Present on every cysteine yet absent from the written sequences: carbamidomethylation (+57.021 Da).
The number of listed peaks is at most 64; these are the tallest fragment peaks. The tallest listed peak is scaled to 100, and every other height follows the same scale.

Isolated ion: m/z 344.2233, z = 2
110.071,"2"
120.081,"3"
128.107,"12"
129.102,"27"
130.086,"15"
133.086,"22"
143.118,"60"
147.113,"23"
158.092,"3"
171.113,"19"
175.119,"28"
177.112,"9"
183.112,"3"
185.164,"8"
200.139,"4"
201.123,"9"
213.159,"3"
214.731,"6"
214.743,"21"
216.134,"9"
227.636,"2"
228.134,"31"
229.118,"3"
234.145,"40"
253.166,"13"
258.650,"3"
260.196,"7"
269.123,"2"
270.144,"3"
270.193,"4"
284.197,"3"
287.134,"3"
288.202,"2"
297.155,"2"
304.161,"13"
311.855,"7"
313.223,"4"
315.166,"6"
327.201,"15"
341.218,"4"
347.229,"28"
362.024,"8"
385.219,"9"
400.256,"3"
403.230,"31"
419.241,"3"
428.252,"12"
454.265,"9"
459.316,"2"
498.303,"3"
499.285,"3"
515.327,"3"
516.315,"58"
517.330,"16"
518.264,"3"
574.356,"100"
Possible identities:
1) IGGILSK: 99%
PTMs: none
Share of listed intensity explained: 53%
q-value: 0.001
Observed mass: 686.432 Da
Order not shown by the fragments: none
Assigned peaks:
- y1-H2O, 129.102
- y1-NH3, 130.086
- a2, 143.118
- y1, 147.113
- b2, 171.113
- int LS-H2O, 183.112
- a3, 200.139
- int LS, 201.123
- y2-H2O, 216.134
- b3, 228.134
- y2, 234.145
- int GIL, 284.197
- a4, 313.223
- b4, 341.218
- y3, 347.229
- y5, 517.330
- y6, 574.356

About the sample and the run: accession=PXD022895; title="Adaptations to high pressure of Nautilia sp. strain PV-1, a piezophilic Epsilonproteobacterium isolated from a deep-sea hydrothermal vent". Sample origin: Nautilia sp. PV-1. Recorded for this sample: strain: PV-1; material: cells; genome: NZ_CP026530. The digesting enzyme was trypsin. The measurements were made on Q Exactive HF.